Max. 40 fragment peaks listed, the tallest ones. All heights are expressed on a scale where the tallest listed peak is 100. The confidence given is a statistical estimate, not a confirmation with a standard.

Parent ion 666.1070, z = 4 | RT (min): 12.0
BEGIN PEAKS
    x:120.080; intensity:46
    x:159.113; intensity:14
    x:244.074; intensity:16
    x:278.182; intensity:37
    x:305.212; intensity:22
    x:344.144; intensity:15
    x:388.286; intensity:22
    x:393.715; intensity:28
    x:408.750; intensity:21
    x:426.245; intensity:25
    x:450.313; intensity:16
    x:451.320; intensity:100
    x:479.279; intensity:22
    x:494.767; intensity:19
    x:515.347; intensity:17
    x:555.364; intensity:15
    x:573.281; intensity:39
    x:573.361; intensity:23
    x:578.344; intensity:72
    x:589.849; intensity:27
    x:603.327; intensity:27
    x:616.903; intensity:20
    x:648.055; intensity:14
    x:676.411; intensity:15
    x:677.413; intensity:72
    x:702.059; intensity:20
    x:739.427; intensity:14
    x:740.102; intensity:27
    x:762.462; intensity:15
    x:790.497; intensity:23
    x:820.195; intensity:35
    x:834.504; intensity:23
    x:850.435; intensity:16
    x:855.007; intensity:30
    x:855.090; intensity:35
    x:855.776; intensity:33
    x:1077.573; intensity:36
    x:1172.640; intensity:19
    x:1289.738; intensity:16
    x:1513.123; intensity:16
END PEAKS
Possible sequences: {"[+304.2071]-SSVVLDDGLVQDEFSESVK[+304.2071]": "high, 90%"}
PTMs: a TMTpro tag on the N-terminus and a TMTpro tag on K19 | Chemical formula: C104[13C]14H191N23[15N]4O41 | Error: -2.0 ppm | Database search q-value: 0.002 | Protein: Leucyl-cystinyl aminopeptidase (LNPEP, Q9UIQ6) | Measured neutral mass: 2660.399 Da | Residues the ladder does not order: S1-S2, D6-G8, L9-V10, Q11-V18
Ions assigned: 120.08 (Imm-F) | 305.21 (tag ion) | 344.14 (int(LDD)) | 451.32 (y1) | 479.28 (b2) | 578.34 (b3) | 677.41 (b4) | 790.50 (b5) | 1077.57 (b8) | 1172.64 (b9-H2O) | 1289.74 (b10)

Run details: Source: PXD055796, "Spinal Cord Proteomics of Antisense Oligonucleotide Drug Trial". The sample is from Homo sapiens. The sample: run type: fraction series; material: spinal cord tissue; extract: high-pH reversed-phase peptide fraction; fraction: 54. Protein digestion was performed with trypsin. The peptide ions were fragmented by HCD; the mass spectrometer was Orbitrap Astral.